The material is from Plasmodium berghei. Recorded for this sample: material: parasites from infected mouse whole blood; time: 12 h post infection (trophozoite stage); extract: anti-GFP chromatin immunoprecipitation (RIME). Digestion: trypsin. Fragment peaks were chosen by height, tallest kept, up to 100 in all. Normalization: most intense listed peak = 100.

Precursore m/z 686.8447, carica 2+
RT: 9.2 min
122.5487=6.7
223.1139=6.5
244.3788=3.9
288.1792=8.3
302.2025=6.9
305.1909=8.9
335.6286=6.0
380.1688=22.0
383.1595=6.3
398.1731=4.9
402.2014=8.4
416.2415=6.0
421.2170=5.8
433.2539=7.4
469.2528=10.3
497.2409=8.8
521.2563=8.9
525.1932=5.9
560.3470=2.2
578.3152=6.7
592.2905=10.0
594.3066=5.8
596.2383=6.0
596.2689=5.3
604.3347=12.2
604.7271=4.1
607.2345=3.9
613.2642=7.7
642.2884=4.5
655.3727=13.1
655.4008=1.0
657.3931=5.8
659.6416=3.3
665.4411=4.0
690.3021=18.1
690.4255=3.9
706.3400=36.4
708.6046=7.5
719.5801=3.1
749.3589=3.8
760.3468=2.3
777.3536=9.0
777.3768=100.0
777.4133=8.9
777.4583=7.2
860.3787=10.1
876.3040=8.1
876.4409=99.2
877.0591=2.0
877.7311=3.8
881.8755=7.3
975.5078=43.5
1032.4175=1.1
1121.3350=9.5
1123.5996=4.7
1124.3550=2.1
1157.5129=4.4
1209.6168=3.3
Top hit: YSFVVANATDSAK
Confidence: very high
PTMs: none
Chemical formula: C61H93N15O21
Error: +5.7 ppm
Cleavages seen: 7 of 12
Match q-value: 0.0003
Source protein: Haloacid dehalogenase-like hydrolase, putative (HAD2, A0A0Z0B0Q7)
Location: 248-260
Taxon: Plasmodium berghei
Measured neutral mass: 1371.675 Da
Residues the ladder does not order: S2-F3, T9-K13
Matched peaks:
  777.3768 y8
  876.4409 y9
  975.5078 y10
  706.3400 y7
  592.2905 y6
  521.2563 y5
  497.2409 b4
  402.2014 y4-18
  398.1731 b3
  1209.6168 y12
  760.3468 y8-17